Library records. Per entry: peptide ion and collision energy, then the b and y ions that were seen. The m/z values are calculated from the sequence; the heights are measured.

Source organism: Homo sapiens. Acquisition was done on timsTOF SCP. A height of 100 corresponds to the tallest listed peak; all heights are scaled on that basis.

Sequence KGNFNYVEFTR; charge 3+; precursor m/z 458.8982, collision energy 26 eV
423.235 [22] <y3>
447.235 [20] <b4>
552.278 [97] <y4>
561.278 [88] <b5>
651.346 [61] <y5>
724.341 [100] <b6>

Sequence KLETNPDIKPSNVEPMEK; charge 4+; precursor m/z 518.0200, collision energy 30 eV
407.196 [58] <y3>
472.277 [69] <b4>
504.249 [100] <y4>
579.795 [50] <y10^2+>
586.320 [38] <b5>
798.399 [37] <b7>
799.398 [30] <y14^2+>
933.435 [71] <y8>
1158.582 [36] <y10>

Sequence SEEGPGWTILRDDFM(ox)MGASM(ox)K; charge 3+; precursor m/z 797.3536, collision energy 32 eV
346.124 [56] <b3>
381.180 [79] <y3>
403.146 [100] <b4>
509.239 [17] <y5>
743.299 [42] <b7>
787.315 [66] <y7>
824.381 [41] <y14^2+>
917.420 [52] <y15^2+>
945.931 [59] <y16^2+>
994.457 [20] <y17^2+>
1022.968 [58] <y18^2+>
1048.956 [56] <b19^2+>
1087.489 [27] <y19^2+>